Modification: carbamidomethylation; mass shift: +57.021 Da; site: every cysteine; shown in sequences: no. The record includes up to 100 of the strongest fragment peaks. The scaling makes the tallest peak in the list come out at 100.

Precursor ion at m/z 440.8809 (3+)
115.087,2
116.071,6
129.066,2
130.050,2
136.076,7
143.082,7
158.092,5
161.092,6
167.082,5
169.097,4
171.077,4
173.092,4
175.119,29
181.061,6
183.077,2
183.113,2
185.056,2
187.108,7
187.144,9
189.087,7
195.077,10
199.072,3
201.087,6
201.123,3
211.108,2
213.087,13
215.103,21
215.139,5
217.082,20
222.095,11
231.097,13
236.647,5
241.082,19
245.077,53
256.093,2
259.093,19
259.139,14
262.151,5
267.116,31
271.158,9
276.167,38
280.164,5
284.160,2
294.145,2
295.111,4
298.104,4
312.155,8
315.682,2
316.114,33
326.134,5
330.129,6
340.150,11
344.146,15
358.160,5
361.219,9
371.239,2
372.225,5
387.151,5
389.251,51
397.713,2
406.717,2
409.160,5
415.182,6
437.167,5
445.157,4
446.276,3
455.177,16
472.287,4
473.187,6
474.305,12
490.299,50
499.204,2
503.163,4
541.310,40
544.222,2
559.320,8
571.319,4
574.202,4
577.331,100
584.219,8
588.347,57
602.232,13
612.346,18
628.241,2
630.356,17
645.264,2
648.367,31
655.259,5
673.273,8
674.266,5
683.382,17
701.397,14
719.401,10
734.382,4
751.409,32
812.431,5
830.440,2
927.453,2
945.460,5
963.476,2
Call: EEVDEAASTLTR - high, 99%
Calculated mass: 1319.6205 Da
Organism: Homo sapiens
Precursor neutral mass: 1319.621 Da
Residues whose order the peaks leave open: none
Ion assignments: internal AA-CO at 115.087; internal AA at 143.082; y1-NH3 at 158.092; internal ST-CO at 161.092; internal ST-H2O at 171.077; internal EA-CO at 173.092; y1 at 175.119; internal EA-H2O at 183.077; internal VD-CO at 187.108; internal TL-CO at 187.144; internal ST at 189.087; internal EA at 201.087; internal VD at 215.103; internal TL at 215.139; internal DE-CO at 217.082; a2 at 231.097; y4-H2O++ at 236.647; b2-H2O at 241.082; internal DE at 245.077; b2 at 259.093; y2-NH3 at 259.139; y2 at 276.167; y5-H2O++ at 280.164; internal DEA-H2O at 298.104; y6-H2O++ at 315.682; internal DEA at 316.114; internal EVD-H2O at 326.134; b3-H2O at 340.150; internal EVD at 344.146; b3 at 358.160; y3-H2O at 371.239; y3-NH3 at 372.225; internal DEAA at 387.151; y3 at 389.251; internal VDEA at 415.182; b4-H2O at 455.177; y4-H2O at 472.287; b4 at 473.187; y4 at 490.299; y5-H2O at 559.320; y5 at 577.331; b5-H2O at 584.219; b5 at 602.232; y6-H2O at 630.356; y6 at 648.367; b6-H2O at 655.259; b6 at 673.273; y7-H2O at 701.397; y7 at 719.401; y8-H2O at 830.440; y9-H2O at 945.460; y9 at 963.476

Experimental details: Biological source: Homo sapiens. The sample was digested using trypsin. Method used for fragmentation: HCD.